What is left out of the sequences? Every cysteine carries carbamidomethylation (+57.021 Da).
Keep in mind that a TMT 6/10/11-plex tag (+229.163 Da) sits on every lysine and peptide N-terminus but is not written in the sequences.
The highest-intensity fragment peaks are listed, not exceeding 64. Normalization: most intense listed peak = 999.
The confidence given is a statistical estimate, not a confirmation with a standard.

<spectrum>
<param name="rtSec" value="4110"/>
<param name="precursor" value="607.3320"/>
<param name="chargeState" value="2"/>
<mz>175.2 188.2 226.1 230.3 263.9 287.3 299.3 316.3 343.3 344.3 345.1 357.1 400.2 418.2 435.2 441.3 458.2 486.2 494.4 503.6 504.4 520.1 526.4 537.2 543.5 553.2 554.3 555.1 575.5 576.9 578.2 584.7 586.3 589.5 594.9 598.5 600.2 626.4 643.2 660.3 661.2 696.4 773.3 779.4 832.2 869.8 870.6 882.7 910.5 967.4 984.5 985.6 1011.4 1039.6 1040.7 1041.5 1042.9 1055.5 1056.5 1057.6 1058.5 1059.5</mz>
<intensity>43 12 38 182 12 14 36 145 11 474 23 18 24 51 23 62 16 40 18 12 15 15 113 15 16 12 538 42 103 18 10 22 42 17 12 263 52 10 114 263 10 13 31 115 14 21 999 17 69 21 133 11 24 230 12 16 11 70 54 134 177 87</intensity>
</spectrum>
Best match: NPIPQMER (0.99)
Modified residues: only the fixed ones; Chemical formula: C49[13C]4H89N14[15N]O15S; Monoisotopic mass: 1212.6488 Da; Bond coverage: 6 of 7; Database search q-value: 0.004; From protein: Pyruvate, phosphate dikinase (PPDK, A0SNX6); Position in protein: 283-290; Precursor neutral mass: 1212.649 Da
Peak labels:
- 175.2: y(1)
- 316.3: a(1)
- 344.3: b(1)
- 418.2: y(3)-NH3
- 435.2: y(3)
- 441.3: b(2)
- 526.4: a(3)
- 554.3: b(3)
- 598.5: precursor-H2O²⁺
- 643.2: y(5)-NH3
- 660.3: y(5)
- 661.2: y(5)+i
- 773.3: y(6)
- 779.4: b(5)
- 870.6: y(7)
- 910.5: b(6)
- 1039.6: b(7)
- 1040.7: b(7)+i

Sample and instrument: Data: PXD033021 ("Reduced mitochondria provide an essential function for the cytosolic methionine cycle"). The material is from Paratrimastix pyriformis. The sample: material: cells; tmt channels: differential centrifugation subcellular fractions (LOPIT). The protein sample was treated with trypsin for digestion. Fragment spectra were generated by CID and measured on Orbitrap Fusion. Fragment tolerance: 0.5 m/z.